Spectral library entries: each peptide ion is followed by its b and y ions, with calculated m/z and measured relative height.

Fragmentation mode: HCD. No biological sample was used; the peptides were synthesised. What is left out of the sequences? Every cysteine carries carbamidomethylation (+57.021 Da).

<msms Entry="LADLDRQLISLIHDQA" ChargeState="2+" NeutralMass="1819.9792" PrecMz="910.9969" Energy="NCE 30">
<mz_array>218.114 300.155 333.140 463.259 470.199 519.801 563.317 583.283 619.859 647.367 684.367 696.367 744.930 761.423 783.400 802.444 812.426 818.936 854.455 866.473 896.484 925.510 1009.568 1038.594 1125.626 1238.710 1351.794 1488.853</mz_array>
<intensity_array>4 4 7 2 100 4 9 20 4 11 5 7 27 13 24 71 5 4 2 42 5 13 2 29 13 35 78 4</intensity_array>
<annotation>"y2" "b3" "y3" "b8++" "y4" "b9++" "b10++" "y5" "b11++" "y11++" "b6" "y6" "b13++" "y13++" "y7" "b14++" "b7" "y14++" "y15++" "b15++" "y8" "b8" "y9" "b9" "b10" "b11" "b12" "b13"</annotation>
</msms>

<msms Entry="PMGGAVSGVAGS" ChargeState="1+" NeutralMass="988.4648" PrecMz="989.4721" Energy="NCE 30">
<mz_array>229.101 234.108 286.122 343.143 414.181 477.230 513.249 576.299 600.281 657.302 756.371 827.408 884.429</mz_array>
<intensity_array>10 4 9 16 100 5 73 4 25 36 38 26 7</intensity_array>
<annotation>"b2" "y3" "b3" "b4" "b5" "y6" "b6" "y7" "b7" "b8" "b9" "b10" "b11"</annotation>
</msms>

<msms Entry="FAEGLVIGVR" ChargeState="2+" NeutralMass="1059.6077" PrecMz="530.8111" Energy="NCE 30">
<mz_array>175.119 219.113 274.187 331.209 348.155 405.177 444.293 518.261 543.361 617.329 656.445 713.467 842.509 913.547</mz_array>
<intensity_array>20 71 3 30 11 8 47 7 58 3 16 74 100 35</intensity_array>
<annotation>"y1" "b2" "y2" "y3" "b3" "b4" "y4" "b5" "y5" "b6" "y6" "y7" "y8" "y9"</annotation>
</msms>

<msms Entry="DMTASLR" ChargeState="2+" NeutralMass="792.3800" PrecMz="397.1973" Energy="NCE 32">
<mz_array>175.119 247.075 288.203 375.235 446.272 547.320</mz_array>
<intensity_array>27 12 4 29 40 100</intensity_array>
<annotation>"y1" "b2" "y2" "y3" "y4" "y5"</annotation>
</msms>

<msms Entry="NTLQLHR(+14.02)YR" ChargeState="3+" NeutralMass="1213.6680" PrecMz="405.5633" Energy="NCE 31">
<mz_array>175.119 216.098 254.653 323.183 329.182 338.182 379.725 443.754 500.296 508.299 550.820 645.358 758.442</mz_array>
<intensity_array>11 9 5 21 1 6 44 100 99 1 35 2 2</intensity_array>
<annotation>"y1" "b2" "y3++" "y4++" "b3" "y2" "y5++" "y6++" "y7++" "y3" "y8++" "y4" "y5"</annotation>
</msms>